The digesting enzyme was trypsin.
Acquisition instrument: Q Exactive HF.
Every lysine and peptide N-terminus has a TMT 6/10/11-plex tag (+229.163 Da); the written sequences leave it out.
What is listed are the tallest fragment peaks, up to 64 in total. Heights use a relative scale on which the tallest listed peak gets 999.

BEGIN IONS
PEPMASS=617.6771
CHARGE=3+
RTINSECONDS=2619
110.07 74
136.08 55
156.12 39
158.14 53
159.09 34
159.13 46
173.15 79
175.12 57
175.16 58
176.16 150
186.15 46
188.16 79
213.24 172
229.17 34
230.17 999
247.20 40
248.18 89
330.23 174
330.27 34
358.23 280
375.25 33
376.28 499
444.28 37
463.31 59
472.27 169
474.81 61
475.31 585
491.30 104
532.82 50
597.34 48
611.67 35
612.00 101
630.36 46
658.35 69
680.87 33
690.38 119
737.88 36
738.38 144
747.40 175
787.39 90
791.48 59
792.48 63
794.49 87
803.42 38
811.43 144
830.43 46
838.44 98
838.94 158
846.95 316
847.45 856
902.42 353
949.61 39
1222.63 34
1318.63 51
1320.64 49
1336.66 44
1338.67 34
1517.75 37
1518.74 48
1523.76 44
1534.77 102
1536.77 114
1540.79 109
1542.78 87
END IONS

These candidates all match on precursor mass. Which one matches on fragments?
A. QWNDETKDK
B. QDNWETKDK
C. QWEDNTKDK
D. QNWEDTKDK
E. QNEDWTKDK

D fits best.

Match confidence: firm
Peak assignments:
y1: 376.28
y2: 491.30
y4: 949.61
y4^2+: 475.31
y5^2+: 532.82
y6^2+: 597.34
y7^2+: 690.38
y8^2+: 747.40
b1: 358.23
b2: 472.27
b3: 658.35
b4: 787.39
b5: 902.42
b7^2+: 680.87
b8^2+: 738.38
a1: 330.23
a2: 444.28
a3: 630.36
precursor-18^3+: 611.67
precursor-17^3+: 612.00
imm(W): 159.09
cleaved tag: 230.17